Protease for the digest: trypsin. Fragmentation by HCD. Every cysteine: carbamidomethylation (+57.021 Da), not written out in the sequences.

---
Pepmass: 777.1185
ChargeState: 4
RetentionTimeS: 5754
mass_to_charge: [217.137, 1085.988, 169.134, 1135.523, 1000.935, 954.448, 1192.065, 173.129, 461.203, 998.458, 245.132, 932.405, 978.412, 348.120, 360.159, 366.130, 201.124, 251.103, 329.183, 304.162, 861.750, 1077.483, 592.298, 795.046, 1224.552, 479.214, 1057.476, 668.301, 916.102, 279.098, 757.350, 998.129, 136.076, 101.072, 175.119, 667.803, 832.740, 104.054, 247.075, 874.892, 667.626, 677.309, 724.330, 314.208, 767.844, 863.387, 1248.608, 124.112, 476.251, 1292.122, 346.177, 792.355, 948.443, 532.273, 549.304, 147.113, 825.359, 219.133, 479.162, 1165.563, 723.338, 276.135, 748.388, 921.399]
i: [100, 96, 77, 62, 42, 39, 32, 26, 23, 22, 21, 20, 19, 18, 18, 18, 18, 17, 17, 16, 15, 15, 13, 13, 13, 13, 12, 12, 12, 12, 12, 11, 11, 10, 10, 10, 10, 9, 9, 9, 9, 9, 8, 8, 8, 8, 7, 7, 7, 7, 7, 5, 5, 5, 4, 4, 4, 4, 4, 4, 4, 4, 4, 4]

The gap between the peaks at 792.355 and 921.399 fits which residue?
Gap of 129.044 observed, consistent with residue mass 129.043 for glutamate (E).

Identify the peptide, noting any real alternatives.
IMDYSLLVGIHDVDRAEQEEMEVEER
Certainty: 99%
Close rivals: none

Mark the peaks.
- y1, 175.119
- y2, 304.162
- y4, 532.273
- y6, 792.355
- y7, 921.399
- y7++, 461.203
- y12++, 767.844
- y13++, 825.359
- y14++, 874.892
- y15++, 932.405
- y16++, 1000.935
- y16+++, 667.626
- y17++, 1057.476
- y18++, 1085.988
- y18+++, 724.330
- y19++, 1135.523
- y19+++, 757.350
- y20++, 1192.065
- y20+++, 795.046
- y21++, 1248.608
- y21+++, 832.740
- y22++, 1292.122
- y22+++, 861.750
- y23+++, 916.102
- y24+++, 954.448
- y25+++, 998.129
- b2, 245.132
- b3, 360.159
- b6, 723.338
- y18-NH3++, 1077.483
- a2, 217.137
- int SL-CO, 173.129
- int SL, 201.124
- int MD, 247.075
- int YS, 251.103
- int DY, 279.098
- int SLL, 314.208
- int DYS-H2O, 348.120
- int DYS, 366.130
- int DYSL, 479.214
- imm Q, 101.072
- imm M, 104.054
- imm Y, 136.076
- y25+++ isotope, 998.458

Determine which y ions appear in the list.
y1, y2, y4, y6, y7, y12, y13, y14, y15, y16, y17, y18, y19, y20, y21, y22, y23, y24 and y25.

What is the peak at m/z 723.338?
The peak at m/z 723.338 is b6: the first 6 residues (IMDYSL), charge 1+.